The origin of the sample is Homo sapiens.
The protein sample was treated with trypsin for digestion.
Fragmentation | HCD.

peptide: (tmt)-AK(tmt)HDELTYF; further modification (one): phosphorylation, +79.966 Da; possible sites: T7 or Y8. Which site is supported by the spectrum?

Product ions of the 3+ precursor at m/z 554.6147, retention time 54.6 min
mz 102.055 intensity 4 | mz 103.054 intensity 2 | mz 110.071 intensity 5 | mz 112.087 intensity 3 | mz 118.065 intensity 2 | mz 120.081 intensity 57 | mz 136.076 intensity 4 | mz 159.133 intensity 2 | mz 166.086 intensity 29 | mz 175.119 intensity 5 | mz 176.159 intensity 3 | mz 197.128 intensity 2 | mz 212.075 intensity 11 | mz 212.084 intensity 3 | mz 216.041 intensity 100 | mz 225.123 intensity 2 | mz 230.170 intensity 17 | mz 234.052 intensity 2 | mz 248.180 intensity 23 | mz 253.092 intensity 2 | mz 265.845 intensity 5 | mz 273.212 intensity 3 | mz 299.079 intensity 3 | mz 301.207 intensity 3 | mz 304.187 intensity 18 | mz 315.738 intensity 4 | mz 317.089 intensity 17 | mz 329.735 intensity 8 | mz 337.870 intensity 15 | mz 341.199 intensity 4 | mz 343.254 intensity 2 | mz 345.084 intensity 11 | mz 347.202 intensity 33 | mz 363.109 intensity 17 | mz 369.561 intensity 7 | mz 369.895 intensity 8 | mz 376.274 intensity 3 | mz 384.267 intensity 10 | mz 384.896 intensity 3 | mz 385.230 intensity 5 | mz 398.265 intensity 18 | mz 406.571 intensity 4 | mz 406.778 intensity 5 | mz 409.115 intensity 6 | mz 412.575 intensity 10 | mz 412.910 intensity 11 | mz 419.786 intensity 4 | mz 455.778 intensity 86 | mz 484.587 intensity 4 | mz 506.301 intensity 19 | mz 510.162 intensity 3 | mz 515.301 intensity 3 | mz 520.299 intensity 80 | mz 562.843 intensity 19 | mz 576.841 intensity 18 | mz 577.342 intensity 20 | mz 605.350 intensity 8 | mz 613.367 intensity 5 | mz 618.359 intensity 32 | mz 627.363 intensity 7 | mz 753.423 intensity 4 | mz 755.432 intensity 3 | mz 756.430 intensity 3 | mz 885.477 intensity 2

Checked against y_2 at 409.115 and b_7^2+ at 627.363: Y8 fits, no fit for T7. Y8 bears the modification, and the peptide is (tmt)-AK(tmt)HDELTY(ph)F.

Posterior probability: 99%
Labelled peaks: [(102.055, "imm. E"), (110.071, "imm. H"), (120.081, "imm. F"), (136.076, "imm. Y"), (166.086, "y_1"), (216.041, "imm. Y(ph)"), (230.170, "whole tag"), (253.092, "int HD"), (273.212, "a_1"), (301.207, "b_1"), (317.089, "int TY(ph)-CO"), (329.735, "b_2^2+"), (345.084, "int TY(ph)"), (398.265, "b_3^2+"), (409.115, "y_2"), (455.778, "b_4^2+"), (510.162, "y_3"), (520.299, "b_5^2+"), (576.841, "b_6^2+"), (577.342, "b_6^2+ M+1"), (618.359, "b_7-H2O^2+"), (627.363, "b_7^2+")]